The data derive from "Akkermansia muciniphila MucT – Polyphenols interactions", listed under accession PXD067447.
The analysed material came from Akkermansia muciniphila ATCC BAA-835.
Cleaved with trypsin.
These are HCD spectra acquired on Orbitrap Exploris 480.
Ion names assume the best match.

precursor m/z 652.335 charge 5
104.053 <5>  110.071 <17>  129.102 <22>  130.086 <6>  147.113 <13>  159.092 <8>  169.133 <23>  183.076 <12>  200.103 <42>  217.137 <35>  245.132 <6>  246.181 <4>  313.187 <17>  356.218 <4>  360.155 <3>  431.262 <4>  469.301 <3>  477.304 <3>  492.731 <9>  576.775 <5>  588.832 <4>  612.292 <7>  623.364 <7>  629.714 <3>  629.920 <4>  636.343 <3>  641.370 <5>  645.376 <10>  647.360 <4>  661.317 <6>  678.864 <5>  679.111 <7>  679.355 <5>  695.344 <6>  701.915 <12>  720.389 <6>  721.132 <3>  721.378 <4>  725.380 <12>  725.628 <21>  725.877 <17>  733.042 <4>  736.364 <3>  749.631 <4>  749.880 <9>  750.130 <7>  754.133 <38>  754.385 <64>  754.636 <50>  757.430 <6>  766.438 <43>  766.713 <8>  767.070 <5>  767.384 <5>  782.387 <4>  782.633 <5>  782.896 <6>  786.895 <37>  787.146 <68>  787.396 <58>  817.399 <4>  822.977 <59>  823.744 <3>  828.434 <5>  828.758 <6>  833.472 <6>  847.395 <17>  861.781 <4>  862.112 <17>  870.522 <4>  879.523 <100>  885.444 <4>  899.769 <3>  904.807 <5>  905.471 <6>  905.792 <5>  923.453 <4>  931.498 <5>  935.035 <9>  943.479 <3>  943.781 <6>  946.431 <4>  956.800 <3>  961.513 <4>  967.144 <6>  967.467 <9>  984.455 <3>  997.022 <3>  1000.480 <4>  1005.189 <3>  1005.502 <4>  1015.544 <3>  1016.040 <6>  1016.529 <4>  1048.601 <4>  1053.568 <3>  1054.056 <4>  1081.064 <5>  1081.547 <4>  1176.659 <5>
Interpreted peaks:
147.113	y1 +K
246.181	y2 +V
431.262	y4 +NA
661.317	y6 +DD
847.395	y7 +W
984.455	y8 +H
492.731	y8²⁺
576.775	y10²⁺ +PA
612.292	y11²⁺ +A
695.344	y18³⁺
733.042	y19³⁺ +I
766.713	y20³⁺ +T
828.434	y22³⁺ +GK
862.112	y23³⁺ +T
1005.189	y26³⁺ +DWK
629.714	y27⁵⁺ +M
245.132	b2 +IM
360.155	b3 +D
1053.568	b18²⁺
129.102	y1-H2O
130.086	y1-NH3
943.479	b8-NH3
217.137	a2
104.053	imm. M
110.071	imm. H
159.092	imm. W
629.920	y27⁵⁺ M+1
Leading candidate: IMDWKTGKTIYERLGLEAPAHWDDNAVK
Est. probability: 0.99
Modified residues: none | Calculated monoisotopic mass: 3256.6339 Da | Matched intensity: 19% | Bonds covered: 16 of 27 | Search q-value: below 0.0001 | Protein: Vitamin B12-dependent ribonucleotide reductase (Amuc_1970, B2UNR7) | Residues: 56-83 | Protein's organism: Akkermansia muciniphila | Order not fixed by the main ion series: W4-K5, G7-K8, Y11-E17, P19-A20, N25-A26
Probably co-isolated: AQLIELIQSKLGADTTKK [z=3] - b2 200.103, b3 313.187, y4 477.304, y7 720.389, y8 833.472, y10 1048.601, y11 1176.659